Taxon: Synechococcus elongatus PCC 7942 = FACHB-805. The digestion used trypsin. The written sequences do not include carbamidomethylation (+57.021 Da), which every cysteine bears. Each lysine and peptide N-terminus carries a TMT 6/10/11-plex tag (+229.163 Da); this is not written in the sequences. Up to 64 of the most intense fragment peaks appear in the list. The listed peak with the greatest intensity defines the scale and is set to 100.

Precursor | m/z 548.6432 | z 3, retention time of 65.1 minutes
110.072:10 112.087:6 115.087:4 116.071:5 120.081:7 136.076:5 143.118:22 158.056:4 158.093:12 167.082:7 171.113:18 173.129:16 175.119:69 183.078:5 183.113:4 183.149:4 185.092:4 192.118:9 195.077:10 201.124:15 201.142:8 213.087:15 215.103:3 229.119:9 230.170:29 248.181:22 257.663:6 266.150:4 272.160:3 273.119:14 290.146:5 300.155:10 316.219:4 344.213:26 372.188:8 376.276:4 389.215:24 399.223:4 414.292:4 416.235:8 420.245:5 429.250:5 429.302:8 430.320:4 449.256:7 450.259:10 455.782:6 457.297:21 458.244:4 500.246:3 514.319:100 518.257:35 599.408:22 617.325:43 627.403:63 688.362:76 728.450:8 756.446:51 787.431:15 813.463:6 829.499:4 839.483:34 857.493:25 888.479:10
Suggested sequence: NLGLETVAVEVDR
Conf.: near certain, 99%
Mods: only the fixed ones | Chemical formula: C68[13C]4H123N18[15N]O24 | Precursor mass error: -0.9 ppm | Observed mass: 1642.908 Da | Order not fixed by the main ion series: none
What each peak is: 112.087: imm. R-NH3, 143.118: int LG-CO, 158.093: y1-NH3, 171.113: int LG, 173.129: int TV-CO, 175.119: y1, 183.113: int TV-H2O, 201.124: int TV, 215.103: int VD, 229.119: int VE, 230.170: cleaved tag, 272.160: int TVA, 273.119: y2-NH3, 290.146: y2, 300.155: int GLE, 316.219: a1, 344.213: b1, 372.188: y3-NH3, 389.215: y3, 399.223: int VAVE, 429.302: a2, 457.297: b2, 500.246: y4-H2O, 514.319: b3, 518.257: y4, 599.408: a4, 617.325: y5, 627.403: b4, 688.362: y6, 728.450: a5, 756.446: b5, 787.431: y7, 829.499: a6, 839.483: b6-H2O, 857.493: b6, 888.479: y8